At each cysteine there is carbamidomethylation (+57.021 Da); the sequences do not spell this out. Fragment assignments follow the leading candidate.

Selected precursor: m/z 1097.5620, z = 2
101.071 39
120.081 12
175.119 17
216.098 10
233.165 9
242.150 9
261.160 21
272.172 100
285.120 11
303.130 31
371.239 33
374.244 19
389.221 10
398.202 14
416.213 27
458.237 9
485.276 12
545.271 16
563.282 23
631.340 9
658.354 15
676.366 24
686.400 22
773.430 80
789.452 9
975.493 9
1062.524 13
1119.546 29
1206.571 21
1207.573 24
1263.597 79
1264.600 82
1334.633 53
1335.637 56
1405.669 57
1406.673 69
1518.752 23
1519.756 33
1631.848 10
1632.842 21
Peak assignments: Imm-Q 101.071, Imm-F 120.081, y1 175.119, int SQ 216.098, int LF-CO 233.165, int QL 242.150, int LF 261.160, y2 272.172, b3-H2O 285.120, b3 303.130, y3 371.239, int LFL 374.244, int QLF 389.221, b4-H2O 398.202, b4 416.213, b5-H2O 545.271, b5 563.282, b6-H2O 658.354, b6 676.366, y6 686.400, y7 773.430, b7 789.452, y9 975.493, y10 1062.524, y11 1119.546, y12 1206.571, y12 13C 1207.573, y13 1263.597, y13 13C 1264.600, y14 1334.633, y14 13C 1335.637, y15 1405.669, y15 13C 1406.673, y16 1518.752, y16 13C 1519.756, y17 1631.848
Candidate: SSQLFLLAAGSGSSDSPAFVPR
Confidence in the match: 0.98
Not ruled out: n/a
Calculated mass: 2193.1066 Da | Intensity explained: 96% | Bond coverage: 16 of 21 | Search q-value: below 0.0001 | Precursor neutral mass: 2193.109 Da

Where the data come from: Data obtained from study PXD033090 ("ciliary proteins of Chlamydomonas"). Sample species: Chlamydomonas reinhardtii. Sample conditions: strain: 21gr (CC-1690, mt+); genotype: wild type; material: cilia. The digest was prepared with trypsin. Spectra from Q Exactive HF, fragmentation method HCD.